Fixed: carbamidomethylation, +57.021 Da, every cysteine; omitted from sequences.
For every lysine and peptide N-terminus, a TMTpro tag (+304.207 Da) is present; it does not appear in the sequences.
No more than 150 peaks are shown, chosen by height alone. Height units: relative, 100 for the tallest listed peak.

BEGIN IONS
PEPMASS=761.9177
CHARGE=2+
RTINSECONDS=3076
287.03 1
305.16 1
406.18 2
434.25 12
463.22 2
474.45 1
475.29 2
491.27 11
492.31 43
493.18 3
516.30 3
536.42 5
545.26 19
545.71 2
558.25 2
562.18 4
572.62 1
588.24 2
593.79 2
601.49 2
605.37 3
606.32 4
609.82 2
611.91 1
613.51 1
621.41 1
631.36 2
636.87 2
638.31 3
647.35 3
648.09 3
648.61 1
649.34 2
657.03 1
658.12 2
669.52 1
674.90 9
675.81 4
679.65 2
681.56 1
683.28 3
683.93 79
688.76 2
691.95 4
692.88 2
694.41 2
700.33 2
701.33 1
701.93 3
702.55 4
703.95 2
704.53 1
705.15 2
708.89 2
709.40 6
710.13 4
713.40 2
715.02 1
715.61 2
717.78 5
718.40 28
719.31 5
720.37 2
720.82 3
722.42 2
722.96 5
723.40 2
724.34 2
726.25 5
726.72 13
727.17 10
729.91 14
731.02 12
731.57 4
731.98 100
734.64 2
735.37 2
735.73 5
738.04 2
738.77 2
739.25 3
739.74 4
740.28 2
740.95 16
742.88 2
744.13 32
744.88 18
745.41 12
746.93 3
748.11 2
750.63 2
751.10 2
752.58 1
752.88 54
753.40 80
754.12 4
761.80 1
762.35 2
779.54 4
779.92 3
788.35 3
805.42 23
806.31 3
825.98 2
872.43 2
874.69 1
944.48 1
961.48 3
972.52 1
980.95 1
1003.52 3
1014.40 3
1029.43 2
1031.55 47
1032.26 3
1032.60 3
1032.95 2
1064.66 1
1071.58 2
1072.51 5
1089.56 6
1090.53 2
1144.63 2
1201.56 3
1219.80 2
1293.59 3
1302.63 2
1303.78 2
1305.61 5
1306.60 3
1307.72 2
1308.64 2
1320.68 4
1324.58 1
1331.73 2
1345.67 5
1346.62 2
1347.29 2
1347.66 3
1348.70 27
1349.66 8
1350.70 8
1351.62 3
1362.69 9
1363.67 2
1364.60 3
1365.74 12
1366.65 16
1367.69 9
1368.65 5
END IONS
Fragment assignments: b1 (434.25); y4-NH3 (475.29); y4 (492.31); y4 M+1 (493.18); b2-NH3 (545.26); b3-H2O (631.36); b9^2 (674.90); y6-H2O (700.33); y6 (718.40); y6 M+1 (719.31); prec-H2O^2 (753.40); b4-NH3 (788.35); b4 (805.42); b4 M+1 (806.31); y8 (961.48); a6 (1003.52); b6 (1031.55); y9-NH3 (1072.51); y9 (1089.56); y9 M+1 (1090.53); b7 (1144.63); b8 (1201.56); a9 (1320.68); b9-NH3 (1331.73); b9 (1348.70); b9 M+1 (1349.66)
Top candidate: EQSRPELGFR (prob. 0.99)
PTMs: only the fixed ones
Elemental formula: C60[13C]7H108N18[15N]2O20
Precursor error: -1.0 ppm
Matched intensity: 34%
Backbone bonds with an ion: 7 of 9
Protein: Translation initiation factor IF-3 (infC, A0A291Q4J1)
Residues: 111-120
Species: Streptomyces formicae
Measured neutral mass: 1521.821 Da

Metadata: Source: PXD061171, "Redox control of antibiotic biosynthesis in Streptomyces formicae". Sample origin: Streptomyces formicae. Sample details: material: whole-cell biomass; medium: SFM agar; time: 5 days growth. Protease: trypsin. MS instrument: Orbitrap Eclipse | fragmentation: CID. MS2 resolution: low (0.5 m/z tolerance).